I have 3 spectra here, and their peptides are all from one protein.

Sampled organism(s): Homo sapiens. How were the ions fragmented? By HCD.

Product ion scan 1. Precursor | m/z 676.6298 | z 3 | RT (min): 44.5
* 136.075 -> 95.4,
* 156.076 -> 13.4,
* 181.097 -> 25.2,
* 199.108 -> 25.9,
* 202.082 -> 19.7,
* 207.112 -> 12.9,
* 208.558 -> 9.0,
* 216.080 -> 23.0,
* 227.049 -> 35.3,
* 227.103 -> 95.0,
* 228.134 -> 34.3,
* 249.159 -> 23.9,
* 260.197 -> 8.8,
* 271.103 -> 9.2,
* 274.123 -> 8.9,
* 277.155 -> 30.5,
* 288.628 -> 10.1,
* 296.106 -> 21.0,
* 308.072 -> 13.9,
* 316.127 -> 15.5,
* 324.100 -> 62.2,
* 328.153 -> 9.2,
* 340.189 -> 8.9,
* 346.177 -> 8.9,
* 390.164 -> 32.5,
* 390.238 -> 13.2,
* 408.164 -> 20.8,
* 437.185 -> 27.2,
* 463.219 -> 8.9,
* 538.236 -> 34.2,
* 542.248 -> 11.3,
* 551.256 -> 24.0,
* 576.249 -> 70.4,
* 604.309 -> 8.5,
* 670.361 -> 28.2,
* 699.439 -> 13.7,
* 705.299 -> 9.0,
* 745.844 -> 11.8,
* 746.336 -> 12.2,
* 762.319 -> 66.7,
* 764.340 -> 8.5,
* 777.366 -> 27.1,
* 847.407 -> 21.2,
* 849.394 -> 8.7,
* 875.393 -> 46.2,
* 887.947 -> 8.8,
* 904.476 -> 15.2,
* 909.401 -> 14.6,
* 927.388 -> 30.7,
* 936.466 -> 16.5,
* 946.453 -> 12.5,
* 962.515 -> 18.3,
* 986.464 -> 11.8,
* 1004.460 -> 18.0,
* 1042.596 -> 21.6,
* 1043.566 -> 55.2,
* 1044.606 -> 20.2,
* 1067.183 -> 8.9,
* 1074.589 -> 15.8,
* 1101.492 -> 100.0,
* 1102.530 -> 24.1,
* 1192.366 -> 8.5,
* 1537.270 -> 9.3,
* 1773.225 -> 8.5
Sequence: YC(+57.02)LTPEYPELGEPAHN(+0.98)H [99%]
Fragment annotation: immonium Y at 136.075 | y1 at 156.076 | int TP-H2O at 181.097 | int TP at 199.108 | int PE at 227.103 | y2 at 271.103 | int C(+57.02)L at 274.123 | y5++ at 288.628 | a2 at 296.106 | b2 at 324.100 | int PEL at 340.189 | int PEY at 390.164 | y3 at 408.164 | b3 at 437.185 | b4 at 538.236 | y10-H2O++ at 542.248 | y10++ at 551.256 | y5 at 576.249 | y6 at 705.299 | y13++ at 745.844 | y7 at 762.319 | b6 at 764.340 | y8 at 875.393 | b7 at 927.388 | y9 at 1004.460 | y10 at 1101.492

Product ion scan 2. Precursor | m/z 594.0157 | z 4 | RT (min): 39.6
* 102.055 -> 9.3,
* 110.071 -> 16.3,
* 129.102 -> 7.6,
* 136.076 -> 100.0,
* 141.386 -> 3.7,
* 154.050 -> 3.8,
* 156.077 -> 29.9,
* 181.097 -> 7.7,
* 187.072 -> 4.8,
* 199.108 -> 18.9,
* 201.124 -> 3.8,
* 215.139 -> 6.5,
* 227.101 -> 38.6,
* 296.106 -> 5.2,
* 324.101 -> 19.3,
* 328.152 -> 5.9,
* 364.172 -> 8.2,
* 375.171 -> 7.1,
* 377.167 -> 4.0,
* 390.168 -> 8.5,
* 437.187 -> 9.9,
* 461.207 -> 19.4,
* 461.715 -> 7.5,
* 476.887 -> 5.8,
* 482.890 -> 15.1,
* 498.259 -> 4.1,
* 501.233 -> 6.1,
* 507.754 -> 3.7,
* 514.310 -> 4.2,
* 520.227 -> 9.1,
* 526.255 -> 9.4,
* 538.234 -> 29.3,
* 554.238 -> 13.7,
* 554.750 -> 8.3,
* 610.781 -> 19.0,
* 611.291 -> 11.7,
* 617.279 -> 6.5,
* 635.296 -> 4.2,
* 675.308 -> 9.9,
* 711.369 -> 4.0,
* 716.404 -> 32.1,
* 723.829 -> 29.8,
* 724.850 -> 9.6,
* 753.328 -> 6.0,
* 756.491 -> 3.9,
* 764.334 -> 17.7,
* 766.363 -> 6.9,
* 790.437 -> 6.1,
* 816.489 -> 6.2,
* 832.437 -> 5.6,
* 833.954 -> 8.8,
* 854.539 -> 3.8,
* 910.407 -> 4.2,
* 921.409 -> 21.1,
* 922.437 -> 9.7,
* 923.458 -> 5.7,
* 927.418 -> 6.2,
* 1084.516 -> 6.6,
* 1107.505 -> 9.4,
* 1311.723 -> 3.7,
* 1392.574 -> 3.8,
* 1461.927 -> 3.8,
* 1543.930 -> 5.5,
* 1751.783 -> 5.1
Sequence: YC(+57.02)LTPEYPELGEPAHN(+0.98)HHAH [99%]
Fragment annotation: immonium E at 102.055 | immonium H at 110.071 | immonium Y at 136.076 | y1 at 156.077 | int TP-H2O at 181.097 | int GE at 187.072 | int TP at 199.108 | int LT at 215.139 | int PE at 227.101 | a2 at 296.106 | b2 at 324.101 | int TPE at 328.152 | y3 at 364.172 | int C(+57.02)LT at 375.171 | y6++ at 377.167 | int PEY at 390.168 | b3 at 437.187 | y8++ at 461.207 | y13+++ at 482.890 | y4 at 501.233 | b4-H2O at 520.227 | int PELGE at 526.255 | b4 at 538.234 | y10++ at 554.238 | y11++ at 610.781 | b5-H2O at 617.279 | b5 at 635.296 | y12++ at 675.308 | y13++ at 723.829 | y6 at 753.328 | b6 at 764.334 | y8 at 921.409

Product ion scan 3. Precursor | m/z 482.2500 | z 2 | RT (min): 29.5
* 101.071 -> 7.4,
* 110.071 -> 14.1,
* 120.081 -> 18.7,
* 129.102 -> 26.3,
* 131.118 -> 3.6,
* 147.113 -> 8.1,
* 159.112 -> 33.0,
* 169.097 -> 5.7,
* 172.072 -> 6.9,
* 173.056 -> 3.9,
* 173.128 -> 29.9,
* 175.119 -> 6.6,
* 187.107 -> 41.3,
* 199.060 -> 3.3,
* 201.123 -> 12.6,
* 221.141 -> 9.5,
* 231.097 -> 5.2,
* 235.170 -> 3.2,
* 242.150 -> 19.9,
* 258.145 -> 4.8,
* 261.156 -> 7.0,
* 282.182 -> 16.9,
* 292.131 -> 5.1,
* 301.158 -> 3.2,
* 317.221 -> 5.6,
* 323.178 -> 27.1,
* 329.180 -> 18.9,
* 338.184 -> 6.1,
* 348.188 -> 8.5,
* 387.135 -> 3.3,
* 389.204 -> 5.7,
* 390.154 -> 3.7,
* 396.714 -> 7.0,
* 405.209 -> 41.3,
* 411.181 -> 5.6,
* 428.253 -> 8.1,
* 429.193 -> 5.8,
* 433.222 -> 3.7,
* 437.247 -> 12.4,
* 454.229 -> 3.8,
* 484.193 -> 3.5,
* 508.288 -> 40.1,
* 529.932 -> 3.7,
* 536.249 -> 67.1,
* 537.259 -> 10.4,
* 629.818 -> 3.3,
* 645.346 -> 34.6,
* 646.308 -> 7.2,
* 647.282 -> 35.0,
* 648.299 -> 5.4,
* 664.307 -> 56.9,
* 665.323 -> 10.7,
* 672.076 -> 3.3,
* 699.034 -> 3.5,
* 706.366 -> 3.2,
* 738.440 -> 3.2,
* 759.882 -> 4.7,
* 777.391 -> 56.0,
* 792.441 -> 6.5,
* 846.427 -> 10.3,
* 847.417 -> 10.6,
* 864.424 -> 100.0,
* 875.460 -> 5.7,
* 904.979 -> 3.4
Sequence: VSLQMGSNK [99%]
Fragment annotation: immonium Q at 101.071 | y1-H2O at 129.102 | y1 at 147.113 | a2 at 159.112 | b2-H2O at 169.097 | int SL-CO at 173.128 | b2 at 187.107 | int SL at 201.123 | int LQ at 242.150 | y2 at 261.156 | b3-H2O at 282.182 | int SLQ at 329.180 | y3 at 348.188 | y4 at 405.209 | b4 at 428.253 | y5 at 536.249 | y6-NH3 at 647.282 | y6 at 664.307 | y7 at 777.391 | y8 at 864.424

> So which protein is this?
Calponin-1 (CNN1, P51911).

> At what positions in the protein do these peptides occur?
VSLQMGSNK (243-251), YCLTPEYPELGEPAHNH (272-288), YCLTPEYPELGEPAHNHHAH (272-291).

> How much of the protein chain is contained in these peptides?
29 of 297 residues; coverage 10%.